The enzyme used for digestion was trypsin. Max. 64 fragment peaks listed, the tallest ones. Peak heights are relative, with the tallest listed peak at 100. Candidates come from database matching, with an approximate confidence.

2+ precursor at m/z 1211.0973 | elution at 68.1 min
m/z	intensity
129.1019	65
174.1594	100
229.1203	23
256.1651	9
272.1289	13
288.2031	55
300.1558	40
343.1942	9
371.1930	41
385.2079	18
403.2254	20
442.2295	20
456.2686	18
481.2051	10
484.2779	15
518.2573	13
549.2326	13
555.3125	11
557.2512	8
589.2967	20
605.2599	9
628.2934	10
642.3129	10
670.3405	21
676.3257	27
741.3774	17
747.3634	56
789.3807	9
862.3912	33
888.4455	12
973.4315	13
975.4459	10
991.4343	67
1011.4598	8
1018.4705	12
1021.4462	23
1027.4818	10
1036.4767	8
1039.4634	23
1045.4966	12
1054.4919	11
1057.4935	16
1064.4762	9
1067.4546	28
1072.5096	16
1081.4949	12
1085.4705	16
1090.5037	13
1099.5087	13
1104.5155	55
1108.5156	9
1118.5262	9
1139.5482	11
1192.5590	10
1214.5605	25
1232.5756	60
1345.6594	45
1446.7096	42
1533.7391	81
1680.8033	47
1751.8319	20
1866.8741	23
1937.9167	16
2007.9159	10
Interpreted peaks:
288.2031: y2
403.2254: y3
518.2573: y4
589.2967: y5
676.3257: y6
747.3634: y7
862.3912: y8
991.4343: y9
1104.5155: y10
1232.5756: y11
1345.6594: y12
1446.7096: y13
1533.7391: y14
1680.8033: y15
1751.8319: y16
1866.8741: y17
1937.9167: y18
229.1203: b2
300.1558: b3
371.1930: b4
484.2779: b5
555.3125: b6
670.3405: b7
741.3774: b8
888.4455: b9
973.4315: y9-H2O
1214.5605: y11-H2O
256.1651: internal AAL
385.2079: internal EAAL
Assignment: VEAALADAFSTLQIEDASADDLR, probability 0.99
Molecular formula: C103H165N27O40
Theoretical neutral mass: 2420.1707 Da
Precursor mass error: +3.9 ppm
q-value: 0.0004